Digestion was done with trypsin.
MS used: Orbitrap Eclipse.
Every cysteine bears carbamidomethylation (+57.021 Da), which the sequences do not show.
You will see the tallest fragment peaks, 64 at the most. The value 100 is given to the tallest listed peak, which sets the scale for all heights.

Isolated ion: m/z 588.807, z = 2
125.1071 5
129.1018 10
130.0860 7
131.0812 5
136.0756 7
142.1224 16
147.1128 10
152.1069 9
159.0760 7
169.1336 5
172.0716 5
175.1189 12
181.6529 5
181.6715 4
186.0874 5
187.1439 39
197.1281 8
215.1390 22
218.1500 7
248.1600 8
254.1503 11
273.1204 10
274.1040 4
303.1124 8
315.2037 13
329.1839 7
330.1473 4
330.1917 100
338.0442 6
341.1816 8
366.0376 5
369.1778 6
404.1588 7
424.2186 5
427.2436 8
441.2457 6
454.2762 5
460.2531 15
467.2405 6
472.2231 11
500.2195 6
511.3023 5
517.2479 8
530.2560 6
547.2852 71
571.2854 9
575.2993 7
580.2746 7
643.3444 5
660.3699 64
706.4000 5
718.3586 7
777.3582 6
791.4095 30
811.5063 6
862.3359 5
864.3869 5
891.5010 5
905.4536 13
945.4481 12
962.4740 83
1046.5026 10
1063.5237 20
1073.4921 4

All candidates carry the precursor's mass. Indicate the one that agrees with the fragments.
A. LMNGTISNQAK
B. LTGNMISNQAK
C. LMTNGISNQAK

LTGNMISNQAK, candidate B. Match counts for b and y ions: 7 for A, 11 for B and 7 for C.

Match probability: 99%
Peak labels: y1-H2O 129.1018, y1-NH3 130.0860, int. TG-CO 131.0812, y1 147.1128, int. TG 159.0760, int. GN 172.0716, a2 187.1439, b2-H2O 197.1281, b2 215.1390, y2 218.1500, b3-H2O 254.1503, int. TGN 273.1204, int. GNM 303.1124, y3-NH3 329.1839, b4-NH3 369.1778, int. TGNM 404.1588, y4 460.2531, b5-NH3 500.2195, b5 517.2479, y5-NH3 530.2560, y5 547.2852, y6-NH3 643.3444, y6 660.3699, y7 791.4095, y8 905.4536, y9-NH3 945.4481, y9 962.4740, y10-NH3 1046.5026, y10 1063.5237